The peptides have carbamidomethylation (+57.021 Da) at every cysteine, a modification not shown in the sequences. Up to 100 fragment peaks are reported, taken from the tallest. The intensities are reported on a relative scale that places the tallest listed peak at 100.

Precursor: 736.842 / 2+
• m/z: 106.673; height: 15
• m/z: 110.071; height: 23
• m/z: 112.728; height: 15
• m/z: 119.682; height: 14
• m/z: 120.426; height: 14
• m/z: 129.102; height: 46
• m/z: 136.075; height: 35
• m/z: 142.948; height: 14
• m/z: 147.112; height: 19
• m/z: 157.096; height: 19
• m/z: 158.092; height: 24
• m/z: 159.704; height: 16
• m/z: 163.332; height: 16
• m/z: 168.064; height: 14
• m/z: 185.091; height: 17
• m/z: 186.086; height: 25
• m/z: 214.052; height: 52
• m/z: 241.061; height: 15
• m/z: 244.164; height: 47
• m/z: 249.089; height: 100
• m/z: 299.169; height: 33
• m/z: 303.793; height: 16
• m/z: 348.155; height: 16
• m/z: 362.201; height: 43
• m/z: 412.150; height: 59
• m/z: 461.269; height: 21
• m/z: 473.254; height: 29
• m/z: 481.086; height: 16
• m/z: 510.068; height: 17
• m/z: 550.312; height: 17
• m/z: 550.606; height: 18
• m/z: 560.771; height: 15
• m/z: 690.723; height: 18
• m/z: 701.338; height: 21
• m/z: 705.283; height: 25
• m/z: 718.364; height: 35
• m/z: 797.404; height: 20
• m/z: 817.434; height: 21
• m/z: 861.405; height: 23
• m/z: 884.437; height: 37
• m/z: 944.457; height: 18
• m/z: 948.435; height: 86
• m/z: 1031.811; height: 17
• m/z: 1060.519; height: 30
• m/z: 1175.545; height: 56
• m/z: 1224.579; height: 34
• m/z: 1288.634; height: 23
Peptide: TM[Oxidation]YISGQLGM[Oxidation]DPK (99%)
Monoisotopic mass: 1471.6687 Da
Explained intensity: 44%
Bonds covered: 6 of 12
Precursor neutral mass: 1471.669 Da
Order not shown by the fragments: T1-M2, G6-D11
Fragment matches: 129.10: y1-H2O; 136.08: immonium Y; 147.11: y1; 185.09: b2-CH4SO; 244.16: y2; 249.09: b2; 299.17: internal GQL; 348.16: b3-CH4SO; 412.15: b3; 797.40: y8-CH4SO; 861.41: y8; 884.44: y9-CH4SO; 948.44: y9; 1224.58: y11

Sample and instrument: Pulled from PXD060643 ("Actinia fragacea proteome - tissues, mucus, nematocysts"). Sample: Actinia fragacea. Sample conditions: extract: SDT buffer protein extract, trypsin digest. Digestion protease: trypsin. Spectra were acquired on Q Exactive HF.